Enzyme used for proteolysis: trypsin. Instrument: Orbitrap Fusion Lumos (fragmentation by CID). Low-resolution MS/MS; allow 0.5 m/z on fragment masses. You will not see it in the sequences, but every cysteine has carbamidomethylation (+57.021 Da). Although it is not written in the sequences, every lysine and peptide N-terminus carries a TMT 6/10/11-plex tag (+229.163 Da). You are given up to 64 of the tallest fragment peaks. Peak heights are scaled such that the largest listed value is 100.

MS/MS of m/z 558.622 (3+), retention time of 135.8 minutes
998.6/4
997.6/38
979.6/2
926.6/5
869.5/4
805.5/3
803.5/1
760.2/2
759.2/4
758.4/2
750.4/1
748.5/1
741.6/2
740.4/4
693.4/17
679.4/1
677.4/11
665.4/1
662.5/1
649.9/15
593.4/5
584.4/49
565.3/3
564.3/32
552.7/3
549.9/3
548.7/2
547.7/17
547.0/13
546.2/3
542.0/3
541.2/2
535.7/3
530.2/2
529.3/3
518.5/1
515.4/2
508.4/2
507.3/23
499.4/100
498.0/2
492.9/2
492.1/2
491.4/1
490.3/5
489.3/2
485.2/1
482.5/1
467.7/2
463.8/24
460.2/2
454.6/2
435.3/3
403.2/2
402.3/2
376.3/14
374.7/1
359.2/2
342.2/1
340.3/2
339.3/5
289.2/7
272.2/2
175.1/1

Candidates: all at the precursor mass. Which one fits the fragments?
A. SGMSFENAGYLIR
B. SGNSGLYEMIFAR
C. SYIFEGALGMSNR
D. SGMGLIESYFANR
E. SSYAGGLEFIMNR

Option C.

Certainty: almost certain, 99%
Peak assignments:
376.3 → y3
507.3 → y4
564.3 → y5
677.4 → y6
339.3 → y6^2
805.5 → y8
403.2 → y8^2
467.7 → y9^2
593.4 → b3
740.4 → b4
869.5 → b5
926.6 → b6
463.8 → b6^2
997.6 → b7
499.4 → b7^2
584.4 → b9^2
649.9 → b10^2
693.4 → b11^2
979.6 → b7-H2O
547.0 → b8-H2O^2
508.4 → y4 13C
998.6 → b7 13C